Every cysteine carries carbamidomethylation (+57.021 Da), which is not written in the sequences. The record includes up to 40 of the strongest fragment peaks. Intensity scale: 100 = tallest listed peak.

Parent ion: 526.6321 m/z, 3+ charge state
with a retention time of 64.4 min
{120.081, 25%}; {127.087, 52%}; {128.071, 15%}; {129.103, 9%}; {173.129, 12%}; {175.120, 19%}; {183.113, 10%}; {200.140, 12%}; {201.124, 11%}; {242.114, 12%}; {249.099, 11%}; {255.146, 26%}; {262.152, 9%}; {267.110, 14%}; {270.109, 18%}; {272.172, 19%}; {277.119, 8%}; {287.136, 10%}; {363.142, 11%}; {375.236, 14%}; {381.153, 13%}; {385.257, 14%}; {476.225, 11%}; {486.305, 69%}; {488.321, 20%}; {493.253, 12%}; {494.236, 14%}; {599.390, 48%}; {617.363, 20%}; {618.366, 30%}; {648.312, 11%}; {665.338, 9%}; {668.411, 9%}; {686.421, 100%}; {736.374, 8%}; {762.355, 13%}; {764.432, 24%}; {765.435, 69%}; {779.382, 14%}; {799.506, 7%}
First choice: EHNLK[+43.0058]NISLTLPR [0.90]
PTMs: carbamylation on K5
Error: +3.8 ppm
Matched intensity: 56%
Precursor neutral mass: 1576.874 Da
Ion assignments:
* 686.421 = y6
* 486.305 = y4
* 599.390 = y5
* 255.146 = y2-NH3
* 272.172 = y2
* 175.120 = y1
* 779.382 = b6
* 267.110 = b2
* 494.236 = b4
* 385.257 = y3
* 381.153 = b3
* 762.355 = b6-NH3
* 173.129 = internal IS-CO
* 249.099 = b2-H2O
* 363.142 = b3-H2O
* 476.225 = b4-H2O
* 648.312 = b5-NH3
* 201.124 = internal IS
* 183.113 = internal IS-H2O
* 665.338 = b5
* 668.411 = y6-H2O
* 799.506 = y7

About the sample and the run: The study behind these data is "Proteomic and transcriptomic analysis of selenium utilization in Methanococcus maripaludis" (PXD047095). Organism of origin: Methanococcus maripaludis. Recorded for this sample: strain: JJ (DSM 2067); genome: CP026606; material: cells; medium: McSe medium. The protein sample was treated with trypsin for digestion. Instrument = Q Exactive; fragmentation = HCD.